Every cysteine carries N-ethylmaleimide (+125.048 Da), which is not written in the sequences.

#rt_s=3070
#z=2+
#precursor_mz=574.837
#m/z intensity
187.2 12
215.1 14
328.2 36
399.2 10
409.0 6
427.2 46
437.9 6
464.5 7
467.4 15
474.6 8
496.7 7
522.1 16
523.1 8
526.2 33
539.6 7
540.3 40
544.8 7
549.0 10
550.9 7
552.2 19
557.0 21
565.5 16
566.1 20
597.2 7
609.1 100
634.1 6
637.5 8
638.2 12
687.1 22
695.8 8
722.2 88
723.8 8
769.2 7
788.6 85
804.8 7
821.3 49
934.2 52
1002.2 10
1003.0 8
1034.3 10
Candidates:
#1 TLLVIGNYQK (almost certain)
Modified residues: none | Formula: C53H89N13O15 | Theoretical neutral mass: 1147.6601 Da | Explained intensity: 60% | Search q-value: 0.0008
Fragment assignments:
a2: 187.2
b2: 215.1
b3: 328.2
a4: 399.2
b4-H2O: 409.0
b4: 427.2
y3: 437.9
b5-H2O: 522.1
b5: 540.3
y4: 552.2
precursor-H2O++: 565.5
b6: 597.2
y5: 609.1
y6: 722.2
y7: 821.3
y8: 934.2

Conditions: The sample was digested using trypsin. MS2 spectra: CID, acquired on Orbitrap Fusion Lumos. Fragment tolerance: 0.5 m/z.